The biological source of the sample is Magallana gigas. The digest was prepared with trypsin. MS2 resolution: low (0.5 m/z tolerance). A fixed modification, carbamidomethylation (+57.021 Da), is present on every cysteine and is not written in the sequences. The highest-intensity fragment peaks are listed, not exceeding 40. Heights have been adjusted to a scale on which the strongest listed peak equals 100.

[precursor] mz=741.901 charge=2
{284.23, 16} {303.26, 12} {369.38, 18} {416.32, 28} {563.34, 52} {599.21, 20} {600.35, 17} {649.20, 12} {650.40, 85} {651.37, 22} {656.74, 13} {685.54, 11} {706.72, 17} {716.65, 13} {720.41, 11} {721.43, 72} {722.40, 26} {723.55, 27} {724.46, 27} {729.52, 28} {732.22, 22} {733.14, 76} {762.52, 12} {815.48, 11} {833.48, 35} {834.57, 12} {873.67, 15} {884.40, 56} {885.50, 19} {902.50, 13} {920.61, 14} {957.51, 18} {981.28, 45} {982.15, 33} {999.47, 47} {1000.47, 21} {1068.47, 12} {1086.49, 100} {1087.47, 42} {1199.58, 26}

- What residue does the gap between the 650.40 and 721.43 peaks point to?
  They sit 71.03 apart, and that matches alanine (A) (residue mass 71.04).

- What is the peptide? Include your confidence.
  LGLLSDYASFIQR
Confidence: almost certain, 99%

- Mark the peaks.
  y2	303.26
y3	416.32
y4	563.34
y5	650.40
y6	721.43
y7	884.40
y8	999.47
y9	1086.49
y10	1199.58
y12++	685.54
b3	284.23
b6	599.21
b7	762.52
b8	833.48
b9	920.61
y9-H2O	1068.47
b8-H2O	815.48
b9-H2O	902.50
a4	369.38
prec-H2O++	733.14
y5 13C	651.37
y6 13C	722.40
b8 13C	834.57
y7 13C	885.50
y8 13C	1000.47
y9 13C	1087.47